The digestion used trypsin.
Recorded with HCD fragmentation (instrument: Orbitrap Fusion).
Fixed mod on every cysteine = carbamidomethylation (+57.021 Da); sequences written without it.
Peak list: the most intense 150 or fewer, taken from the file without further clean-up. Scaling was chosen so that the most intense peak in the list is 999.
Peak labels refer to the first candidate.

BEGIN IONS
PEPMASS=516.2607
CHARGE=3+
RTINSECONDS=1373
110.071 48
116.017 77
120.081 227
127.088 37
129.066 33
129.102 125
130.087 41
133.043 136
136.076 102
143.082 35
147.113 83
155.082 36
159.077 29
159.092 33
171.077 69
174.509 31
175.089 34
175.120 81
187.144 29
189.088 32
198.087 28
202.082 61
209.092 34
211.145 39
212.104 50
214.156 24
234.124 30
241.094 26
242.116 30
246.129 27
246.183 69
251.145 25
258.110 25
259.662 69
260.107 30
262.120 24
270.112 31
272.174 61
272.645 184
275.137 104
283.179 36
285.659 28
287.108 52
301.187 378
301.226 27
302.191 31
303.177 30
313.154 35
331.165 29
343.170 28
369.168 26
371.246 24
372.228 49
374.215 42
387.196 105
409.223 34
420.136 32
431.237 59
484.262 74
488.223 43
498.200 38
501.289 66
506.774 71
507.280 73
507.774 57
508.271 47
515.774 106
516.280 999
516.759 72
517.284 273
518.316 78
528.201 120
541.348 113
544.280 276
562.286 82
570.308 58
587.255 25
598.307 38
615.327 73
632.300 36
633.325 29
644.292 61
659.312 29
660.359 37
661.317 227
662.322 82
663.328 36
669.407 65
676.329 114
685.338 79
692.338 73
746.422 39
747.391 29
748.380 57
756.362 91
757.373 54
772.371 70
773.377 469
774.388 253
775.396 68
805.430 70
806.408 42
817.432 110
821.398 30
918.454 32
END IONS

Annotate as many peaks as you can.
147.113: y1
246.183: y2
562.286: y5
676.329: y6
773.377: y7
387.196: y7++
501.289: b4
251.145: b4++
661.317: b5
331.165: b5++
129.102: y1-H2O
130.087: y1-NH3
544.280: y5-H2O
272.645: y5-H2O++
659.312: y6-NH3
756.362: y7-NH3
484.262: b4-NH3
644.292: b5-NH3
692.338: b12-NH3++
633.325: a5
420.136: internal MQC
133.043: imm C(cam)
662.322: b5 isotope
663.328: b5 2nd isotope
774.388: y7 isotope
775.396: y7 2nd isotope

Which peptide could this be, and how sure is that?
KLMQCLPNSNDVK
Chance of being right: 99%
Next best: none in contention

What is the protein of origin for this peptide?
C4b-binding protein alpha chain (C4bpa, Q63514), residues 517 to 529.

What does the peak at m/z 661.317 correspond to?
That peak, m/z 661.317, is b5: the first 5 residues (KLMQC), charge 1+.

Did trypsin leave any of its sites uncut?
Missed cleavage count: 1; located after K1.